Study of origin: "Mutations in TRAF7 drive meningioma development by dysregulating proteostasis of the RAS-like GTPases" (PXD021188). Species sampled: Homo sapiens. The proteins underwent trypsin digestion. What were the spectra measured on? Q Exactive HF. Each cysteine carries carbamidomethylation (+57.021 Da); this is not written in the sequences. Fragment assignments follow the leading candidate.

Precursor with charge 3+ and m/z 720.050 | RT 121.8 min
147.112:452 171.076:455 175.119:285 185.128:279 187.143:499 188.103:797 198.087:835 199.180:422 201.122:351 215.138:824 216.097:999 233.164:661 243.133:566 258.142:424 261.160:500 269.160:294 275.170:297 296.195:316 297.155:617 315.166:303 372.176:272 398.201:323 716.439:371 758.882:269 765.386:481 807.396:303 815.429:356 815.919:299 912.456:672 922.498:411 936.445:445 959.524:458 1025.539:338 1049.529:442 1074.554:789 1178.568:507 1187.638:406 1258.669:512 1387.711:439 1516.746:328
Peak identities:
147.112: y1 +K
275.170: y2 +Q
716.439: y6
959.524: y8 +QD
1074.554: y9 +D
1187.638: y10 +L
1258.669: y11 +A
1387.711: y12 +E
1516.746: y13 +E
758.882: y13(2+)
815.429: y14(2+) +L
922.498: y16(2+) +TL
216.097: b2 +NT
315.166: b3 +V
258.142: y2-NH3
198.087: b2-H2O
297.155: b3-H2O
398.201: b4-H2O
188.103: a2
185.128: int. AL
187.143: int. TL-CO
201.122: int. TV
215.138: int. TL
243.133: int. LE
372.176: int. LEE
Ranking:
  NTVTLLEEALDQDRTALQK - secure, 99%
Modifications: none | Explained intensity: 65% | Cleavages seen: 12 of 18 | Order not fixed by the main ion series: N1-T2, T4-L5, Q12-D13, R14-L17